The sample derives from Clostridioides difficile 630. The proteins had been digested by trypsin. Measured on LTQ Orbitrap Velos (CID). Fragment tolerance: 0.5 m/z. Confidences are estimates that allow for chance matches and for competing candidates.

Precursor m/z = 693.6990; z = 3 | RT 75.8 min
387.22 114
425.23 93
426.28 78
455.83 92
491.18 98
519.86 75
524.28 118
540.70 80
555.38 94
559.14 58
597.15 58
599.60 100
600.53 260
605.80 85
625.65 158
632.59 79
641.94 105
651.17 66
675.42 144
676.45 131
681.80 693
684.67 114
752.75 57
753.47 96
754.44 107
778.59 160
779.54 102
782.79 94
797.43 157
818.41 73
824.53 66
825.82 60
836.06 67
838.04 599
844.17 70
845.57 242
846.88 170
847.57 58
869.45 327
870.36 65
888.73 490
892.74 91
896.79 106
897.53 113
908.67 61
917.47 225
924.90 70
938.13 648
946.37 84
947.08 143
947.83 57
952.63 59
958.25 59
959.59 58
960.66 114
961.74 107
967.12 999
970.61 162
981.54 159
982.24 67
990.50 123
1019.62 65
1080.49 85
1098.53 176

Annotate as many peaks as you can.
387.22: b4
519.86: b11++
524.28: y4
555.38: b12++
605.80: b13++
641.94: y12++
754.44: y6
778.59: b16++
797.43: b8
836.06: b17++
838.04: y16-H2O++
846.88: y16++
869.45: y7
870.36: y7 M+1
888.73: y17-H2O++
897.53: y17++
908.67: b18-H2O++
917.47: b18++
938.13: y18-H2O++
947.08: y18++
967.12: b19++
970.61: y8
981.54: b10
990.50: y19++
1098.53: y10

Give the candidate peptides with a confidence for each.
VSVTPISIIAGATDETDYVK
Conf.: firm, 99%